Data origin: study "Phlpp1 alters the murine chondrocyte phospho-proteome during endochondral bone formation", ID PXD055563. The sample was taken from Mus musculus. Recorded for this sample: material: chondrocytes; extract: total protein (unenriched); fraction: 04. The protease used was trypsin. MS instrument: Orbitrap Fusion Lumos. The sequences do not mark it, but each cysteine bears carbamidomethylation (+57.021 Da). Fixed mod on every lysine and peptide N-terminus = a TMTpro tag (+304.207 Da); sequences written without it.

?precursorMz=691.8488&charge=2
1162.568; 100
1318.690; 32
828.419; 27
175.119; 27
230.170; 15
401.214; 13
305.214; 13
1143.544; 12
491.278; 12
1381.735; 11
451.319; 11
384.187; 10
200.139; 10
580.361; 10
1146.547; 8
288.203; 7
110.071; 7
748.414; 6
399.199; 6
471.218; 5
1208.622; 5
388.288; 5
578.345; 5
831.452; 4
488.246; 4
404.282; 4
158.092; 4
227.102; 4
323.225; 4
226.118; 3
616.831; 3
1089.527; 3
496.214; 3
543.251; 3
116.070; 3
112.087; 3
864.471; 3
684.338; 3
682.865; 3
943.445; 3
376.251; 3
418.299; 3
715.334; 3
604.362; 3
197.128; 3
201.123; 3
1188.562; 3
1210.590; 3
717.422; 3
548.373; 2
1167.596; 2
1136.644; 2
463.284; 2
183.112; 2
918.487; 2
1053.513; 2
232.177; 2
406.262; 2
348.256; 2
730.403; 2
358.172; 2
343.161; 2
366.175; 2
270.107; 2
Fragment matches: 175.119 y(1); 401.214 y(3); 488.246 y(4); 376.251 b(1); 491.278 b(2); 604.362 b(3); 748.414 b(5); 158.092 y(1)-NH3; 384.187 y(3)-NH3; 471.218 y(4)-NH3; 715.334 y(7)-CH4SO; 828.419 y(8)-CH4SO; 943.445 y(9)-CH4SO; 730.403 b(5)-H2O; 831.452 b(6)-CH4SO; 918.487 b(7)-CH4SO; 348.256 a(1); 463.284 a(2); 112.087 imm. R-NH3; 305.214 intact tag
Assignment: ADLSGM[Oxidation]SPER (99%)
Molecular formula: C50[13C]7H96N14[15N]2O21S
Monoisotopic mass: 1381.6832 Da
Share of listed intensity explained: 32%
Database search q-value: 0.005
Protein match: Leukocyte elastase inhibitor (Serpinb9, O08797)
Species: Mus musculus
Observed mass: 1381.683 Da
Stretches of unproven order: S4-G5, P8-E9